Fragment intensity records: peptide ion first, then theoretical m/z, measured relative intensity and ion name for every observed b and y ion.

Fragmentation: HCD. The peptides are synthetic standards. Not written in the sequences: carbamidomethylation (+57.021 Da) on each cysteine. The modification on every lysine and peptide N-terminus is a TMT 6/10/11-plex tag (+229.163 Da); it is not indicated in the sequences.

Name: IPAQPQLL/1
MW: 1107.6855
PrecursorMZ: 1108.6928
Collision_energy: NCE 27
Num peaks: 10
343.254 44 b1
440.307 2 b2
470.297 40 y4
511.344 11 b3
598.356 5 y5
639.403 100 b4
736.456 2 b5
766.446 74 y7
864.514 10 b6
977.598 18 b7

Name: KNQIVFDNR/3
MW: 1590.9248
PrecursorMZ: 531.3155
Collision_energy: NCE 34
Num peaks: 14
175.119 6 y1
289.162 87 y2
294.218 3 b1^2+
351.239 3 b2^2+
415.268 15 b3^2+
471.810 19 b4^2+
521.345 21 b5^2+
551.257 3 y4
594.879 6 b6^2+
650.326 5 y5
652.392 100 b7^2+
709.414 4 b8^2+
763.410 2 y6
1005.511 1 y8

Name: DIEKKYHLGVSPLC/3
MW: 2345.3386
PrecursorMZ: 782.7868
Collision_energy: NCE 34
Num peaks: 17
179.048 100 y1
292.133 27 y2
345.197 45 b1
389.185 55 y3
458.281 9 b2
472.794 2 b4^2+
476.217 17 y4
587.324 11 b3
651.423 7 b5^2+
732.955 15 b6^2+
801.485 43 b7^2+
858.027 22 b8^2+
880.518 3 y11^2+
886.537 40 b9^2+
936.072 22 b10^2+
979.588 9 b11^2+
1084.656 6 b13^2+